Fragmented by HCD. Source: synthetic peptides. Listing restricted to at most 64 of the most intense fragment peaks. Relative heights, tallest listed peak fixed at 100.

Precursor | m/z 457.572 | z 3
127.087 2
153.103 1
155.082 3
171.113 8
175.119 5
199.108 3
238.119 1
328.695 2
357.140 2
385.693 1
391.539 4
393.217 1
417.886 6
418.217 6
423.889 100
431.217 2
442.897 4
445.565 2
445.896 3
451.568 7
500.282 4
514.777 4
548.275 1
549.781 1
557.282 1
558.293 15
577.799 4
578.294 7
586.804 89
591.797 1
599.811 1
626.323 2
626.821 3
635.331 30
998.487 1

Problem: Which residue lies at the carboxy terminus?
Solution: It is arginine (R).

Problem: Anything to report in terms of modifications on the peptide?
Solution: None to report.

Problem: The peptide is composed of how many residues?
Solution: The peptide has 12 residues.

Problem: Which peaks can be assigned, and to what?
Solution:
PG-CO internal 127.087
PG internal 155.082
a2 171.113
y1 175.119
b2 199.108
b3-H2O 238.119
y5++ 328.695
PGSD internal 357.140
y10+++ 391.539
y6++ 393.217
y11+++ 423.889
precursor-H2O+++ 451.568
y4 500.282
y8++ 514.777
y9-NH3++ 549.781
y9++ 558.293
y10-H2O++ 577.799
y10-NH3++ 578.294
y10++ 586.804
y11-H2O++ 626.323
y11-NH3++ 626.821
y11++ 635.331

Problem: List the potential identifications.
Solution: TPGSDKERPVER (very high, 99%)